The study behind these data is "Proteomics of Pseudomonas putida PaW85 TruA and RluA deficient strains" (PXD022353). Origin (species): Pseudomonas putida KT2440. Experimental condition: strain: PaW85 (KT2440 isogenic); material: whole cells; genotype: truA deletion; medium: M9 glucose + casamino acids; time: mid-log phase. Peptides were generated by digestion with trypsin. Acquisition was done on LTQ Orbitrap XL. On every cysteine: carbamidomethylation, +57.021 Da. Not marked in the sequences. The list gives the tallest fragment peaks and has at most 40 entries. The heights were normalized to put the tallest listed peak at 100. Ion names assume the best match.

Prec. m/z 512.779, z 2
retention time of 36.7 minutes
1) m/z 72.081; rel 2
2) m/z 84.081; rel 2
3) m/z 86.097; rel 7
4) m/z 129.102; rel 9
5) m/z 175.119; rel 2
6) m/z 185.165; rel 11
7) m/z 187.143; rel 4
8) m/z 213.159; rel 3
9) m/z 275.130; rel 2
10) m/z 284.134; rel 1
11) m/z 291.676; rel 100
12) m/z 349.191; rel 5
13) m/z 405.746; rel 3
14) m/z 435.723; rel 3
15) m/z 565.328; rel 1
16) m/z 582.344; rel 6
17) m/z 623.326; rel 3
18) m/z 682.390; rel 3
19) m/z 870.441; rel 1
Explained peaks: 291.676 = y5^2+, 185.165 = a2, 86.097 = imm. L/I, 582.344 = y5, 349.191 = y6^2+, 213.159 = b2, 175.119 = y1, 72.081 = imm. V
First choice: LVDDPGRPR
Probability correct: 90%
Also possible: nothing close
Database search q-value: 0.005
Species: Pseudomonas putida
Neutral mass: 1023.543 Da
Stretches of unproven order: L1-V2, P5-P8